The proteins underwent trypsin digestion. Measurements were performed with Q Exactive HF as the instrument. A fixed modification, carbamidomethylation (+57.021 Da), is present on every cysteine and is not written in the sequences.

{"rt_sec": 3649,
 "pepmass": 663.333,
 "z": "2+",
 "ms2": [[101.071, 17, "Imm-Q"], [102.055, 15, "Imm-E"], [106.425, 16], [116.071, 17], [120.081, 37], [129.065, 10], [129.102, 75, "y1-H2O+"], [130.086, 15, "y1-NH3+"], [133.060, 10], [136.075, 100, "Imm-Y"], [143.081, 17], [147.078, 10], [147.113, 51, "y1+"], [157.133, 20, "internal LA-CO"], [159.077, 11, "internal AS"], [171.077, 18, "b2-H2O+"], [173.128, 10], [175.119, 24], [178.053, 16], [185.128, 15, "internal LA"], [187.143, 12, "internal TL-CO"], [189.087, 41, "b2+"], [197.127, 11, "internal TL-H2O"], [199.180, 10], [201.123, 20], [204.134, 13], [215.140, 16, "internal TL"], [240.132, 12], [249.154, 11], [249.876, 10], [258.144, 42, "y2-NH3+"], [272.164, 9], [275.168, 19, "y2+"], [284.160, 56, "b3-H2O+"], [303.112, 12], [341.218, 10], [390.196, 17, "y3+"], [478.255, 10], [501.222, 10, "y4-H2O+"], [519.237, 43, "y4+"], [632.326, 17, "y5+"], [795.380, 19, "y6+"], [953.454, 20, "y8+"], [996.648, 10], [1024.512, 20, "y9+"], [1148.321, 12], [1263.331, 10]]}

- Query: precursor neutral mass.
  Take the m/z, subtract 1.00728, multiply what remains by 2, and you get 1324.651 Da.

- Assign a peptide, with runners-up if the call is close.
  {"STLASAYIEDQK": "99%"}

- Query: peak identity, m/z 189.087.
  Ion: b2+. m/z: 189.087. Corresponds to the first 2 residues (ST), charge 1+.

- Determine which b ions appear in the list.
  b2.

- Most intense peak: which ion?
  The peak at m/z 136.075 comes from Imm-Y, that is, the immonium ion of tyrosine.